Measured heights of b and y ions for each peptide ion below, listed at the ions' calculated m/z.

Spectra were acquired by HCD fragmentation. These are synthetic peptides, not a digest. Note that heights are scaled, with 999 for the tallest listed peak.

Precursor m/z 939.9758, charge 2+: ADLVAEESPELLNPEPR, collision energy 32
175.119 60 y1+
187.071 60 b2+
272.172 609 y2+
300.155 999 b3+
399.224 300 b4+
401.214 30 y3+
470.261 110 b5+
498.267 529 y4+
532.790 40 y9++
576.306 10 y10++
599.304 100 b6+
612.310 460 y5+
725.394 180 y6+
728.346 60 b7+
815.378 60 b8+
838.478 130 y7+
967.521 40 y8+
1064.573 939 y9+
1151.605 579 y10+
1154.558 10 b11+
1280.648 350 y11+
1409.691 290 y12+
1480.728 440 y13+
1579.796 30 y14+

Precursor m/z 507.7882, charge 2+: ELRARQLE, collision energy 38
148.060 230 y1+
243.134 80 b2+
261.145 100 y2+
313.690 270 b5++
377.720 170 b6++
386.725 240 y6++
434.262 80 b7++
443.267 999 y7++
616.341 260 y5+
626.373 110 b5+

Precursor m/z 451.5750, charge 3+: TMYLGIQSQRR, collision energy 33
175.119 80 y1+
233.095 90 b2+
337.688 10 y5++
394.230 20 y6++
396.159 10 b3+
422.741 230 y7++
479.283 300 y8++
546.311 10 y4+
560.815 999 y9++
626.335 120 y10++
674.369 10 y5+
844.475 20 y7+

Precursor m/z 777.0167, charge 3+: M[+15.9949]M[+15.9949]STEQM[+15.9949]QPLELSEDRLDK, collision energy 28
147.113 127 y1+
262.140 63 y2+
266.166 48 y4++
295.078 587 b2+
323.680 16 y5++
375.224 32 y3+
382.110 127 b3+
431.717 79 y7++
483.158 79 b4+
488.259 111 y8++
531.325 190 y4+
552.780 159 y9++
609.322 48 y10++
612.200 190 b5+
646.352 143 y5+
657.849 967 y11++
721.878 159 y12++
740.259 270 b6+
775.394 174 y6+
795.396 206 y13++
859.425 238 y14++
862.427 698 y7+
887.294 190 b7+
923.946 285 y15++
974.470 491 y16++
975.511 634 y8+
1015.353 412 b8+
1017.986 999 y17++
1091.504 111 y18++
1104.553 571 y9+
1217.637 174 y10+
1314.690 872 y11+
1442.749 79 y12+

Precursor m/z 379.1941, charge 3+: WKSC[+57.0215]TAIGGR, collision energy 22
158.094 20 b2++
175.119 50 y1+
201.627 120 y4++
232.140 40 y2+
289.162 999 y3+
315.182 20 b2+
332.150 60 b5++
367.668 70 b6++
402.246 929 y4+
473.283 220 y5+
475.248 120 y9++
562.244 10 b4+
574.331 30 y6+
663.292 60 b5+
734.329 170 b6+

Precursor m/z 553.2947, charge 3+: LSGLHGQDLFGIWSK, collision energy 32
147.113 150 y1+
201.123 230 b2+
234.145 500 y2+
258.145 30 b3+
267.158 20 y4++
347.188 10 b7++
369.203 90 y6++
404.701 200 b8++
420.224 769 y3+
461.243 30 b9++
508.288 90 b5+
533.308 140 y4+
547.287 10 y9++
563.288 30 b11++
565.309 30 b6+
590.330 969 y5+
644.328 529 y11++
693.368 80 b7+
700.870 40 y12++
712.870 10 b13++
729.380 300 y13++
737.398 789 y6+
772.896 999 y14++
808.395 859 b8+
850.482 110 y7+
921.479 340 b9+
965.509 90 y8+
1068.547 20 b10+
1093.568 40 y9+
1125.569 210 b11+
1150.589 280 y10+
1238.653 20 b12+
1287.648 30 y11+

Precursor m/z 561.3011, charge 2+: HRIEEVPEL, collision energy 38
132.102 70 y1+
261.145 40 y2+
268.651 30 b4++
294.167 60 b2+
333.172 140 b5++
358.197 230 y3+
382.706 90 b6++
431.233 20 b7++
536.294 120 b4+
665.337 999 b5+
764.405 410 b6+
990.500 60 b8+

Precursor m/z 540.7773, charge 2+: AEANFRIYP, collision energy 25
116.071 699 y1+
201.087 470 b2+
272.124 90 b3+
279.134 200 y2+
483.246 190 b8++
548.319 80 y4+
689.337 130 b6+
695.388 90 y5+
802.421 500 b7+
809.430 160 y6+
880.468 759 y7+
965.484 999 b8+

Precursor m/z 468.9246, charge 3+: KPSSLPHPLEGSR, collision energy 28
175.119 23 y1+
226.155 45 b2+
319.172 68 y3+
329.680 772 y6++
374.211 204 b7++
446.735 136 y8++
448.215 204 y4+
479.279 23 b9++
503.277 23 y9++
513.303 91 b5+
546.793 45 y10++
561.299 136 y5+
590.309 272 y11++
610.356 114 b6+
638.836 999 y12++
658.352 636 y6+
747.415 227 b7+
795.411 45 y7+
892.464 227 y8+